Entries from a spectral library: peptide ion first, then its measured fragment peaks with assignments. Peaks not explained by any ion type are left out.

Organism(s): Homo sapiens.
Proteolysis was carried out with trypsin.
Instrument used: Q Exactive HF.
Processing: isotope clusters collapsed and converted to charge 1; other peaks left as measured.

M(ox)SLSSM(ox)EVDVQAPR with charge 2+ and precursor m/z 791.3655
171.076 [13] "b2-CH4SO"
173.128 [6] "SL-CO internal"
175.118 [10] "y1"
183.111 [3] "SL-H2O internal"
201.123 [7] "SL internal"
207.079 [22] "a2"
217.063 [8] "b2-H2O"
235.074 [100] "b2"
255.144 [13] "y2-NH3"
270.144 [6] "SLS-H2O internal"
272.171 [47] "y2"
277.084 [5] "M(ox)E internal"
284.160 [24] "b3-CH4SO"
288.154 [5] "SLS internal"
320.163 [5] "a3"
330.146 [17] "b3-H2O"
343.207 [39] "y3"
348.158 [73] "b3"
364.115 [6] "SM(ox)E internal"
371.192 [3] "b4-CH4SO"
407.192 [3] "a4"
417.179 [11] "b4-H2O"
435.188 [8] "b4"
451.147 [6] "SSM(ox)E internal"
454.243 [6] "y4-NH3"
471.265 [32] "y4"
570.334 [75] "y5"
668.333 [4] "y6-NH3"
685.361 [76] "y6"
784.428 [54] "y7"
895.457 [9] "y8-H2O"
913.473 [62] "y8"
996.509 [33] "y9-CH4SO"
1060.503 [14] "y9"
1147.538 [37] "y10"
1170.573 [81] "y11-CH4SO"
1216.551 [10] "y11-H2O"
1234.569 [62] "y11"
1283.651 [22] "y12-CH4SO"
1370.679 [10] "y13-CH4SO"
Probability: 0.99